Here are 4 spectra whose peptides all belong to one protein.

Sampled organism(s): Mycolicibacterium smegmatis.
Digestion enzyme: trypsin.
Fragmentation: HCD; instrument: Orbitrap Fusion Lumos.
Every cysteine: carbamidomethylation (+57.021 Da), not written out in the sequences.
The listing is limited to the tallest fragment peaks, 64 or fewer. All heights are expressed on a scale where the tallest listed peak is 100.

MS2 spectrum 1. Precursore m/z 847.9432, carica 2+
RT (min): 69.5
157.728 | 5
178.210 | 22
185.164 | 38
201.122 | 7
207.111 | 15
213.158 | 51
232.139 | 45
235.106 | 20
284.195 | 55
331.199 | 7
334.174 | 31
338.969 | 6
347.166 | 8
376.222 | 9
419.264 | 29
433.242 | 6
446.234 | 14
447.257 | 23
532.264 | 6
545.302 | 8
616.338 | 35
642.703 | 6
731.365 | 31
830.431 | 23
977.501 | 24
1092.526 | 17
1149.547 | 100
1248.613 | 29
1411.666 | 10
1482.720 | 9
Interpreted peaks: 232.139 (y2 +GR) | 347.166 (y3 +D) | 446.234 (y4 +V) | 545.302 (y5 +V) | 616.338 (y6 +A) | 731.365 (y7 +D) | 830.431 (y8 +V) | 977.501 (y9 +F) | 1092.526 (y10 +D) | 1149.547 (y11 +G) | 1248.613 (y12 +V) | 1411.666 (y13 +Y) | 1482.720 (y14 +A) | 213.158 (b2 +LV) | 284.195 (b3 +A) | 447.257 (b4 +Y) | 185.164 (a2) | 419.264 (a4) | 207.111 (int(AY-CO)) | 235.106 (int(AY)) | 334.174 (int(VAY)) | 433.242 (int(VAYV))
Proposed sequence: LVAYVGDFVDAVVDGR
Estimated confidence: 99%
Runners-up: none found

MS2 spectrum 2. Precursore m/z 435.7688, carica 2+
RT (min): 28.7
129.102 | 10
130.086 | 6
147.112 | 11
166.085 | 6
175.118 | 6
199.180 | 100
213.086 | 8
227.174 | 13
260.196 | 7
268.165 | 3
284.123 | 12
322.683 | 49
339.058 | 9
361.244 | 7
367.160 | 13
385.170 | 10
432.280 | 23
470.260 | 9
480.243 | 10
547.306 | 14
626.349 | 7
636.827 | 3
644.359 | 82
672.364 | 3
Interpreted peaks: 147.112 (y1 +K) | 260.196 (y2 +L) | 361.244 (y3 +T) | 432.280 (y4 +A) | 547.306 (y5 +D) | 644.359 (y6 +P) | 322.683 (y6²⁺) | 227.174 (b2 +LI) | 129.102 (y1-H2O) | 130.086 (y1-NH3) | 626.349 (y6-H2O) | 199.180 (a2) | 213.086 (int(PD)) | 284.123 (int(PDA)) | 385.170 (int(PDAT))
Proposed sequence: LIPDATLK
Estimated confidence: 99%
Runners-up: none found

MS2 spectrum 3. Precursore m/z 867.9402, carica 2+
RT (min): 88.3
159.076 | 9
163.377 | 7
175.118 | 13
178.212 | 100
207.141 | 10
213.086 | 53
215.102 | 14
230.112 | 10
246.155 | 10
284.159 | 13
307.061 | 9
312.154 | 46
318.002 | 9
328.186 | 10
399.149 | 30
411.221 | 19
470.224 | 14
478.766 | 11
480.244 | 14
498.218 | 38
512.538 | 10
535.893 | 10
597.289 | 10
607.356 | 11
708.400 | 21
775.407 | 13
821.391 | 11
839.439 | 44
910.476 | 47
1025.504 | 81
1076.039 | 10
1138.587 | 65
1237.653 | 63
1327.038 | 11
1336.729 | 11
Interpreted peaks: 175.118 (y1 +R) | 246.155 (y2 +A) | 607.356 (y5 +TFL) | 708.400 (y6 +T) | 839.439 (y7 +M) | 910.476 (y8 +A) | 1025.504 (y9 +D) | 1138.587 (y10 +L) | 1237.653 (y11 +V) | 1336.729 (y12 +V) | 399.149 (b4) | 498.218 (b5 +V) | 597.289 (b6 +V) | 159.076 (a2) | 470.224 (a5) | 213.086 (int(PD)) | 215.102 (int(DV)) | 312.154 (int(PDV)) | 328.186 (int(VLD)) | 411.221 (int(PDVV))
Proposed sequence: DAPDVVLDAMTTFLAR
Estimated confidence: 99%
Runners-up: none found

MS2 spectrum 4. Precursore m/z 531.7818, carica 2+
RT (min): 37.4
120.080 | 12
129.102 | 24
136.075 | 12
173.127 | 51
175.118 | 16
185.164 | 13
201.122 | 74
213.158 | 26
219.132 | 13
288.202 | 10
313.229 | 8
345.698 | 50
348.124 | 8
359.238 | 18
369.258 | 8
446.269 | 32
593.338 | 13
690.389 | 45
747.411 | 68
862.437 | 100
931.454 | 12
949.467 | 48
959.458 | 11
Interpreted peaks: 175.118 (y1 +R) | 288.202 (y2 +I) | 359.238 (y3 +A) | 446.269 (y4 +S) | 593.338 (y5 +F) | 690.389 (y6 +P) | 345.698 (y6²⁺) | 747.411 (y7 +G) | 862.437 (y8 +D) | 949.467 (y9 +S) | 201.122 (b2 +LS) | 931.454 (y9-H2O) | 173.127 (a2) | 120.080 (immonium F)
Proposed sequence: LSDGPFSAIR
Estimated confidence: 99%
Runners-up: none found

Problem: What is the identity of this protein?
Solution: Alpha/beta hydrolase fold protein (bphD, I7FBN9).

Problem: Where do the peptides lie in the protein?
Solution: LVAYVGDFVDAVVDGR (79-94), LSDGPFSAIR (133-142), LIPDATLK (254-261), DAPDVVLDAMTTFLAR (273-288).

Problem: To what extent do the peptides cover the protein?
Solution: 17% coverage, from 50 of 293 residues.